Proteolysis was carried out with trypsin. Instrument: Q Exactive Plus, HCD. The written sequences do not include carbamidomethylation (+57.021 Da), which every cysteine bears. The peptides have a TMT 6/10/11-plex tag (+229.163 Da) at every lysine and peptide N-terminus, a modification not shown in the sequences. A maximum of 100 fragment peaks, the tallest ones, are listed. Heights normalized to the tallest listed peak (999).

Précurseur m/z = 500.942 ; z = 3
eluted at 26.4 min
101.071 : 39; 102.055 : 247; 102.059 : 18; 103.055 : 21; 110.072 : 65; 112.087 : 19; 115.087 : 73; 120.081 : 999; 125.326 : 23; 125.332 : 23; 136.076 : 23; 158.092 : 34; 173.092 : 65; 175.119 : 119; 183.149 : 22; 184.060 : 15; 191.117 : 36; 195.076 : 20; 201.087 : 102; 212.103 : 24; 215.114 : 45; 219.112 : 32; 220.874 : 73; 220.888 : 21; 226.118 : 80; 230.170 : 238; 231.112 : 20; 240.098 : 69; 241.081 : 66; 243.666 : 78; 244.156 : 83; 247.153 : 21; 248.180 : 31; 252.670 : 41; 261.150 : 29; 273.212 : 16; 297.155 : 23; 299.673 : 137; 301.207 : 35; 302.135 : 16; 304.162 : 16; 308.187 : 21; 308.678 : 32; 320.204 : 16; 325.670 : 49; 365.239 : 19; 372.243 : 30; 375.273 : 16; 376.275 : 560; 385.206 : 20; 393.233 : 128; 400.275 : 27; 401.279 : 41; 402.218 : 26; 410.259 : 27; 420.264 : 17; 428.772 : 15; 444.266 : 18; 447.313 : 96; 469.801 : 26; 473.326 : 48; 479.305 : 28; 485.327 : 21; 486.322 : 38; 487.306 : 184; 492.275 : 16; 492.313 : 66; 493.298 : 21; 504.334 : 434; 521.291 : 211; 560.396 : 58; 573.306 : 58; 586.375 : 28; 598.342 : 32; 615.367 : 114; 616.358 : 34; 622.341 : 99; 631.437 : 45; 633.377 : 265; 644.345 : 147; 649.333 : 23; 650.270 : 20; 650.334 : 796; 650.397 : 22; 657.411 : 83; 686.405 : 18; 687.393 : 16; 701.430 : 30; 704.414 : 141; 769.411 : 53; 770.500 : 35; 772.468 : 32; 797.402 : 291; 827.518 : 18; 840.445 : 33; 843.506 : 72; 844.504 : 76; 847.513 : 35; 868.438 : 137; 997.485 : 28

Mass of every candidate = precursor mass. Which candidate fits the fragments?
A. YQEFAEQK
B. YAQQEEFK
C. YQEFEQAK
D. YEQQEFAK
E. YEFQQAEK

Answer: A (YQEFAEQK). Matching b and y ions: 11 for A, 2 for B, 7 for C, 4 for D and 4 for E.

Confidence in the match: 99%
Peak annotations: 101.071 [immonium Q], 102.055 [immonium E], 120.081 [immonium F], 136.076 [immonium Y], 173.092 [int(AE-CO)], 191.117 [int(FA-CO)], 201.087 [int(AE)], 219.112 [int(FA)], 230.170 [tag ion], 244.156 [y2-NH3(2+)], 252.670 [y2(2+)], 308.187 [y3-H2O(2+)], 308.678 [y3-NH3(2+)], 365.239 [a1], 376.275 [y1], 393.233 [b1], 486.322 [y2-H2O], 487.306 [y2-NH3], 493.298 [a2], 504.334 [y2], 521.291 [b2], 615.367 [y3-H2O], 622.341 [a3], 633.377 [y3], 650.334 [b3], 686.405 [y4-H2O], 687.393 [y4-NH3], 704.414 [y4], 769.411 [a4], 797.402 [b4], 840.445 [a5], 868.438 [b5], 997.485 [b6]